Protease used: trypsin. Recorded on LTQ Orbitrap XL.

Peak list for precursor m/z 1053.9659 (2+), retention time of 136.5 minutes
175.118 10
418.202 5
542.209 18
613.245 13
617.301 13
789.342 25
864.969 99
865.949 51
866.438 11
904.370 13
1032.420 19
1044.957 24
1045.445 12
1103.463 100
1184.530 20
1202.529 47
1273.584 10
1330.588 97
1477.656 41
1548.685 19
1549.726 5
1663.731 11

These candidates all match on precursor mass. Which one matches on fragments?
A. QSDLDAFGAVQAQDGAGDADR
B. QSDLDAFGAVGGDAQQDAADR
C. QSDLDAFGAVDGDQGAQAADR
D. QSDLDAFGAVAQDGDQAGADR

D, i.e. QSDLDAFGAVAQDGDQAGADR. b and y ion matches: 9 for A, 8 for B, 8 for C and 12 for D.

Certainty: very high
Peak annotations: 175.118 = y1, 418.202 = y4, 617.301 = y6, 789.342 = y8, 904.370 = y9, 1032.420 = y10, 1103.463 = y11, 1202.529 = y12, 1330.588 = y14, 1477.656 = y15, 1548.685 = y16, 1663.731 = y17, 1184.530 = y12-H2O, 542.209 = b5-NH3, 613.245 = b6-NH3, 1044.957 = precursor-H2O++, 1045.445 = precursor-NH3++